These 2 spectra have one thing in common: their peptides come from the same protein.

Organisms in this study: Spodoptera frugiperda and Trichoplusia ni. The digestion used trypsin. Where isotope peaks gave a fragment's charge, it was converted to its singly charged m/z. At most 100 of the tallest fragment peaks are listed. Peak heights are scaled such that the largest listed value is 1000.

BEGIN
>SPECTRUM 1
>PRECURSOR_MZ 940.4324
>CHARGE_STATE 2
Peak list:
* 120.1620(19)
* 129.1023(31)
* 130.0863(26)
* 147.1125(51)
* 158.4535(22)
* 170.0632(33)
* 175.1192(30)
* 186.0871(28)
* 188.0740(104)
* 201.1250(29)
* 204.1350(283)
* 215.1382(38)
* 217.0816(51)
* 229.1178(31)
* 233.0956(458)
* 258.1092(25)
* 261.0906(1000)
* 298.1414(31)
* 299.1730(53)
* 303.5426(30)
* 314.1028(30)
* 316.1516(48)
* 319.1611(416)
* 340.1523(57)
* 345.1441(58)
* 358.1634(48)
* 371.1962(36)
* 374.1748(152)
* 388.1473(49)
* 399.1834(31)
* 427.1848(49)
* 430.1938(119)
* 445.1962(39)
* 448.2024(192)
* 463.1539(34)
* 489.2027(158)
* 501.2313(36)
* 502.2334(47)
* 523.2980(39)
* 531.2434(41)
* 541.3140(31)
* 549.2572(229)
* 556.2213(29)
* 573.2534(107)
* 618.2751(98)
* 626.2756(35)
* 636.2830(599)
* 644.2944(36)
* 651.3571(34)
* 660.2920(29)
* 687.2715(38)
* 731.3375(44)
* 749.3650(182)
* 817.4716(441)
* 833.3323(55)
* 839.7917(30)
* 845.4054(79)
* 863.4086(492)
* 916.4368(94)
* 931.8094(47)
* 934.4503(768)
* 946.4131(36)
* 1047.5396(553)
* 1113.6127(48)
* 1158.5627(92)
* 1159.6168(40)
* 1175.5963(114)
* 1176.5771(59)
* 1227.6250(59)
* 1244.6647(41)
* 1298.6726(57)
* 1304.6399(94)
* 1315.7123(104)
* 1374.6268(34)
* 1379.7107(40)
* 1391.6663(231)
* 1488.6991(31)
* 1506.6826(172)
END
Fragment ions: 129.10 [y1-H2O] | 130.09 [y1-NH3] | 147.11 [y1] | 186.09 [int. AN] | 201.13 [int. LS] | 204.14 [y2] | 217.08 [int. SE] | 229.12 [int. LD] | 233.10 [a2] | 258.11 [int. EQ] | 261.09 [b2] | 298.14 [int. LDS-H2O] | 299.17 [int. LAN] | 316.15 [int. LDS] | 319.16 [y3] | 340.15 [int. ELD-H2O] | 358.16 [int. ELD] | 374.17 [b3] | 430.19 [y4-H2O] | 445.20 [int. ELDS] | 448.20 [y4] | 489.20 [b4] | 531.24 [y5-H2O] | 549.26 [y5] | 618.28 [y6-H2O] | 636.28 [y6] | 644.29 [y12-NH3++] | 687.27 [b6-H2O] | 749.37 [y7] | 833.33 [b7] | 845.41 [y8-H2O] | 863.41 [y8] | 916.44 [y9-H2O] | 934.45 [y9] | 946.41 [b8] | 1047.54 [y10] | 1158.56 [y11-NH3] | 1175.60 [y11] | 1304.64 [y12] | 1374.63 [y13-NH3] | 1391.67 [y13] | 1488.70 [y14-H2O] | 1506.68 [y14]
Hits:
1. MELDSEQLANLSTEN(deam)GK (near certain)

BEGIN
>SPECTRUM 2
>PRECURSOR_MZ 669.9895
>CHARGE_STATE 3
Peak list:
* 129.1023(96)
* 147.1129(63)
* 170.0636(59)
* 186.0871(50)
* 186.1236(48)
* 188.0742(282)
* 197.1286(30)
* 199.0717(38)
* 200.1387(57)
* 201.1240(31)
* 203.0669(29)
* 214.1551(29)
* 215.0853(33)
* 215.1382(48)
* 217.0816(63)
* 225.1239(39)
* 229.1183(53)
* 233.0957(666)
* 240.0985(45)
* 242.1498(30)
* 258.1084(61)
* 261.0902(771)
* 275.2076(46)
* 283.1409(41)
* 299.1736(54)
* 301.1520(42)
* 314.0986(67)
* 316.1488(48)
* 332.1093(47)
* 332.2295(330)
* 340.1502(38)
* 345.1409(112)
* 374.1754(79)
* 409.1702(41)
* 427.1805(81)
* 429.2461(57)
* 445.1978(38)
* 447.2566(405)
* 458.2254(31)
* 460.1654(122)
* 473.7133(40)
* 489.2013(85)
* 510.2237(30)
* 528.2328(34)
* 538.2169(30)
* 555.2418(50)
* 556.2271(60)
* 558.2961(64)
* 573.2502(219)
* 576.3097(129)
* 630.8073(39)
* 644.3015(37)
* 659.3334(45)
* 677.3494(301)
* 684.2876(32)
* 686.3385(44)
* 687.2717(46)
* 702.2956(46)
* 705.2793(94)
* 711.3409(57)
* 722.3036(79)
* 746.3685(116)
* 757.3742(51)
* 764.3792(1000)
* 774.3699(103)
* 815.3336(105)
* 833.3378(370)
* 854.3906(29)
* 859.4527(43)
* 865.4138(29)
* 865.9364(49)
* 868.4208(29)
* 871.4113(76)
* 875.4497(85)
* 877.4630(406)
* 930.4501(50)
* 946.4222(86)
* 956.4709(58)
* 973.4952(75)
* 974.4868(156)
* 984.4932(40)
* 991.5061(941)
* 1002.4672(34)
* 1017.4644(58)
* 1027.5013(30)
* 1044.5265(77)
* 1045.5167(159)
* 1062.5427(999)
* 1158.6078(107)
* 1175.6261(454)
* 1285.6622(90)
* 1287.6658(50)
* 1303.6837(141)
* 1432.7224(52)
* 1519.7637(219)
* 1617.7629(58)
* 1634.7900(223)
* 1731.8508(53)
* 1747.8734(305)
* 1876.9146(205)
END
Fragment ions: 129.10 [y1-H2O] | 147.11 [y1] | 186.09 [int. AN] | 186.12 [int. GK] | 199.07 [int. SE-H2O] | 201.12 [int. LS] | 203.07 [int. DS] | 214.16 [int. QL-CO] | 217.08 [int. SE] | 229.12 [int. LD] | 233.10 [a2] | 240.10 [int. EQ-H2O] | 242.15 [int. QL] | 258.11 [int. EQ] | 261.09 [b2] | 275.21 [y2] | 299.17 [int. LAN] | 301.15 [int. N(deam)GK] | 314.10 [int. DSE-H2O] | 316.15 [int. LDS] | 332.11 [int. DSE] | 332.23 [y3] | 345.14 [int. SEQ] | 374.18 [b3] | 429.25 [y4-H2O] | 447.26 [y4] | 458.23 [int. SEQL] | 460.17 [int. DSEQ] | 489.20 [b4] | 659.33 [y6-H2O] | 677.35 [y6] | 687.27 [b6-H2O] | 705.28 [b6] | 746.37 [y7-H2O] | 764.38 [y7] | 833.34 [b7] | 859.45 [y8-H2O] | 877.46 [y8] | 930.45 [y17-NH3++] | 946.42 [b8] | 973.50 [y9-H2O] | 974.49 [y9-NH3] | 991.51 [y9] | 1017.46 [b9] | 1044.53 [y10-H2O] | 1045.52 [y10-NH3] | 1062.54 [y10] | 1158.61 [y11-NH3] | 1175.63 [y11] | 1303.68 [y12] | 1432.72 [y13] | 1519.76 [y14] | 1617.76 [y15-NH3] | 1634.79 [y15] | 1747.87 [y16] | 1876.91 [y17]
Hits:
1. MELDSEQLANLSTEN(deam)GKK (near certain)

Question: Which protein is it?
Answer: Elongation factor Ts, mitochondrial (LOC113493195, A0A7E5VEY4, Trichoplusia ni).

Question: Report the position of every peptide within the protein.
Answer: MELDSEQLANLSTENGK (165-181), MELDSEQLANLSTENGKK (165-182).

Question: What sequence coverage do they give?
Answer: A total of 18 of 338 residues (5%).